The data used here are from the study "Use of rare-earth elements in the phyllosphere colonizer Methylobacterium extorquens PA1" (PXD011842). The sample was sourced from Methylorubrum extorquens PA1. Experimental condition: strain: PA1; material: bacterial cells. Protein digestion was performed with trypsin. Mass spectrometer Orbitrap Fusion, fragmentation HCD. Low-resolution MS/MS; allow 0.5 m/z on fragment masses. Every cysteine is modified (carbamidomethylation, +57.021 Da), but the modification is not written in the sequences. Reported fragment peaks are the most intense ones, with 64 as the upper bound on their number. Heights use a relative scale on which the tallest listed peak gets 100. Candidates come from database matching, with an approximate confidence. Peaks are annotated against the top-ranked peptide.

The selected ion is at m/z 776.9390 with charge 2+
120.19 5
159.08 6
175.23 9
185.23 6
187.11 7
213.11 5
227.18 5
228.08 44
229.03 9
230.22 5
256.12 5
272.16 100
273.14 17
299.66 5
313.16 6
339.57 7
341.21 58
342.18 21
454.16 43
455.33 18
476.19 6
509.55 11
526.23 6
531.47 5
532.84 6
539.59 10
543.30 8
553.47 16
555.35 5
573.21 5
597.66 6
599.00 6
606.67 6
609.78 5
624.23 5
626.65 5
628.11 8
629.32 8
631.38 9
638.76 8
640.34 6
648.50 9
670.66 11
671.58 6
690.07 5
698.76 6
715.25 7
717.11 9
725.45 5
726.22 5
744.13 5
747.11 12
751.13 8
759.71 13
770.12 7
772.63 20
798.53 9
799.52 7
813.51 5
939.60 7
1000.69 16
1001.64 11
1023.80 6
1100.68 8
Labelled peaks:
272.16 → y2
341.21 → b3
228.08 → b2
454.16 → b4
455.33 → b4 M+1
553.47 → b5
1000.69 → y10
1001.64 → y10 M+1
670.66 → y6
798.53 → y8
175.23 → y1
640.34 → b6
671.58 → y6 M+1
313.16 → a3
Peptide call: [Carbamyl]-ALLLVSDGAAVIDPR
Match probability: 90%
Precursor mass error: +0.9 ppm
Share of listed intensity explained: 49%
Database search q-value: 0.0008
Order taken from the database: A1-L2, G8-A9, A10-D13